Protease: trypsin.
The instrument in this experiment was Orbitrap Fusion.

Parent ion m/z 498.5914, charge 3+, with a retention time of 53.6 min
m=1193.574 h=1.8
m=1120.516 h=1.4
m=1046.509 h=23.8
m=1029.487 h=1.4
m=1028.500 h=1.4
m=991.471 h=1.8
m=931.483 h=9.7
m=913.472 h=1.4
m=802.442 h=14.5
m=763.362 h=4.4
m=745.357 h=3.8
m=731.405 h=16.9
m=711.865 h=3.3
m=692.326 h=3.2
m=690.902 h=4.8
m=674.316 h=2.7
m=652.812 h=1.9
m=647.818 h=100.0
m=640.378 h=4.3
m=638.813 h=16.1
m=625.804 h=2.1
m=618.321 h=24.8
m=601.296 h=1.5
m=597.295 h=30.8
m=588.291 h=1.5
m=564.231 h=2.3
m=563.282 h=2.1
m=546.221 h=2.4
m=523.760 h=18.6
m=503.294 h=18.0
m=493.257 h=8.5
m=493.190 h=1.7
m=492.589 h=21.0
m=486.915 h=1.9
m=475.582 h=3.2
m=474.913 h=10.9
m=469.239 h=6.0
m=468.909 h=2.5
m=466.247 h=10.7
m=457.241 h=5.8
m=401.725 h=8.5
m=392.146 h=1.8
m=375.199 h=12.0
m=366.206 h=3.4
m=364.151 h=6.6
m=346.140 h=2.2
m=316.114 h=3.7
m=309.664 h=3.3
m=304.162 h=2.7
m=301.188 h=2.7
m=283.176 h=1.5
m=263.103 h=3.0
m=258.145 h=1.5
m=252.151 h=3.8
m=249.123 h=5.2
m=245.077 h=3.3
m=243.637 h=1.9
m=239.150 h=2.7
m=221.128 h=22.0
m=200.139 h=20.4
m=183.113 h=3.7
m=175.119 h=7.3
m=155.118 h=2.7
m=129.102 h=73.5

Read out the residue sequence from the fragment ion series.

Since the precursor at m/z 498.5914 has charge 3+, its neutral mass is 1492.752 Da.

Series: y; read from: C-terminus; start: water plus a proton (19.018):
y1 175.119: +156.101 = R
y2 304.162: +129.043 = E
y3 375.199: +71.037 = A
y4 503.294: +128.095 = K
y5 618.321: +115.027 = D
y6 731.405: +113.084 = L/I
y7 802.442: +71.037 = A
y8 931.483: +129.041 = E
y9 1046.509: +115.026 = D
y10 1193.574: +147.065 = F
From the last y ion up to MH+: 300.19 = an unassigned stretch

b-ion series, N-terminus onward, starting at 1.007 (a proton):
b2 200.139: +199.132 = a gap that could be A + K
b3 301.188: +101.049 = T
b5 563.282: +262.094 = a gap that could be D + F, or M + M
b6 692.326: +129.044 = E
b7 763.362: +71.036 = A
b9 991.471: +228.109 = a gap that could be D + L/I, or E + V, or M + P

Combined: {199.132}TFDEALDKAER. These steps give only the mass of each gap. Each L may be isoleucine.

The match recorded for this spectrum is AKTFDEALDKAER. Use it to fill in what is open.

The gap of 199.132 is AK, calculated 199.132.
Peptide mass: 1492.752 Da (calculated).

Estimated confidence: 0.99
Peak annotations:
175.119  y1
183.113  b2-NH3
200.139  b2
221.128  internal-TF-CO
243.637  y4-NH3^2+
245.077  internal-DE
249.123  internal-TF
252.151  y4^2+
263.103  internal-FD
283.176  b3-H2O
301.188  b3
304.162  y2
309.664  y5^2+
316.114  internal-DEA
346.140  internal-TFD-H2O
364.151  internal-TFD
366.206  y6^2+
375.199  y3
392.146  internal-FDE
401.725  y7^2+
457.241  y8-H2O^2+
466.247  y8^2+
474.913  y12^3+
492.589  precursor-H2O^3+
493.190  internal-TFDE
503.294  y4
523.760  y9^2+
563.282  b5
588.291  y10-H2O^2+
597.295  y10^2+
601.296  y5-NH3
618.321  y5
638.813  y11-H2O^2+
647.818  y11^2+
674.316  b6-H2O
692.326  b6
711.865  y12^2+
731.405  y6
745.357  b7-H2O
763.362  b7
802.442  y7
913.472  y8-H2O
931.483  y8
991.471  b9
1028.500  y9-H2O
1029.487  y9-NH3
1046.509  y9
1193.574  y10